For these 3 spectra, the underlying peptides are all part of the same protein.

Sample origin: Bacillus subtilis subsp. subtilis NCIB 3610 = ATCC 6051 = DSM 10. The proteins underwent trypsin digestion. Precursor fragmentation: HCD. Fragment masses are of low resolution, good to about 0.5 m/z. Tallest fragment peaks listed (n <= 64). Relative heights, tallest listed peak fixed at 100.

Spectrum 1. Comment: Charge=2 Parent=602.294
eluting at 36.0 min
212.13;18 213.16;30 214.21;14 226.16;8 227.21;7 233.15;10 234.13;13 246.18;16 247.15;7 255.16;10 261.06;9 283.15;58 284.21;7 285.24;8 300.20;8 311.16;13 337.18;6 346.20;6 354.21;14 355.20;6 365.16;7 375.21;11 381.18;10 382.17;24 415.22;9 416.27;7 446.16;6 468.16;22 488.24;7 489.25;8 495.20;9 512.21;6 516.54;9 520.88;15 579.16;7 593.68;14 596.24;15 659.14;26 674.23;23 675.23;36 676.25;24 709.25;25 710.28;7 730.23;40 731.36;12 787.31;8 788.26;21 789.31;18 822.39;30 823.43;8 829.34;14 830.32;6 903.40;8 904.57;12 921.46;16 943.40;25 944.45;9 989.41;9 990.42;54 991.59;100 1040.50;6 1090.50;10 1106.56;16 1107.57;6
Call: YPNVASSYFR
Confidence in the match: confident
Peak annotations:
ion	m/z
a2	233.15
b2	261.06
b3	375.21
y7^2	415.22
a4	446.16
y3-NH3	468.16
y9^2	520.88
y5	659.14
y6	730.23
y6+i	731.36
y7	829.34
y7+i	830.32
y8	943.40
y8+i	944.45
y9	1040.50

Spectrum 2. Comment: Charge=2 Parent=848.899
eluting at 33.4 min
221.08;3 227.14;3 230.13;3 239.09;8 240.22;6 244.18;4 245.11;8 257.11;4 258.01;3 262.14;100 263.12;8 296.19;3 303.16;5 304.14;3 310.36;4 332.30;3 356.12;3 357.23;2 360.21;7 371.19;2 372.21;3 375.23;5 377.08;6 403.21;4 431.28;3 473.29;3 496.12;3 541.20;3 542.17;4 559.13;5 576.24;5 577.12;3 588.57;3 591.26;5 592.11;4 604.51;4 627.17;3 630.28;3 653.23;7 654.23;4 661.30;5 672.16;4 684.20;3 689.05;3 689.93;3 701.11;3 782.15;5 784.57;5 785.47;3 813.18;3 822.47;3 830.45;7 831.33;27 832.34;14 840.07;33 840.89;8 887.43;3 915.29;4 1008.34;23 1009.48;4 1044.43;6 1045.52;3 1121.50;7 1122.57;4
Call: QAGYRLPEEFEDSR
Confidence in the match: confident
Peak annotations:
ion	m/z
b3-H2O	239.09
y2-NH3	245.11
b3	257.11
y2	262.14
y3	377.08
b5-NH3	559.13
b5	576.24
y5	653.23
a6	661.30
precursor-H2O^2	840.07
a8	887.43
y8	1008.34
y8+i	1009.48
b9	1044.43
b9+i	1045.52
y9	1121.50
y9+i	1122.57

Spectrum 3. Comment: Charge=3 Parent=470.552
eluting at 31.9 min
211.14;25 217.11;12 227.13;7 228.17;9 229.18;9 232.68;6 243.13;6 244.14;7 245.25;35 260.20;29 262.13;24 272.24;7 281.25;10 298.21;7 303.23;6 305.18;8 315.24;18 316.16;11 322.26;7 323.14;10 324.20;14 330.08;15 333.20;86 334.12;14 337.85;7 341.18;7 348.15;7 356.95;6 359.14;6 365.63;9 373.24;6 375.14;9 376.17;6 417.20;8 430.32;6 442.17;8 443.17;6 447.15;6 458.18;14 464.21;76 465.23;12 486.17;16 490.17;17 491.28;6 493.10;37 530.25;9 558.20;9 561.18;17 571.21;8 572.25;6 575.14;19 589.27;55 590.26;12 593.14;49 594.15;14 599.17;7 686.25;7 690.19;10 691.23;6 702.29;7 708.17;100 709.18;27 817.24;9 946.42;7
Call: MKDDVIDEMASR
Confidence in the match: confident
Peak annotations:
ion	m/z
y4^2	232.68
b2-NH3	243.13
y2-H2O	244.14
b2	260.20
y2	262.13
y3-H2O	315.24
y3	333.20
b3	375.14
y4-NH3	447.15
y4	464.21
y4+i	465.23
b4	490.17
b4+i	491.28
b9-H2O^2	530.25
b5-H2O	571.21
b5	589.27
b5+i	590.26
y5	593.14
y5+i	594.15
b6	702.29
y6	708.17
y6+i	709.18
b7	817.24
b8	946.42

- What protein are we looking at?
  ATP phosphoribosyltransferase (hisG, O34520).

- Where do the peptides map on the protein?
  QAGYRLPEEFEDSR (24-37), YPNVASSYFR (118-127), MKDDVIDEMASR (191-202).

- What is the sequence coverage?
  36 of 213 residues, which is 17%.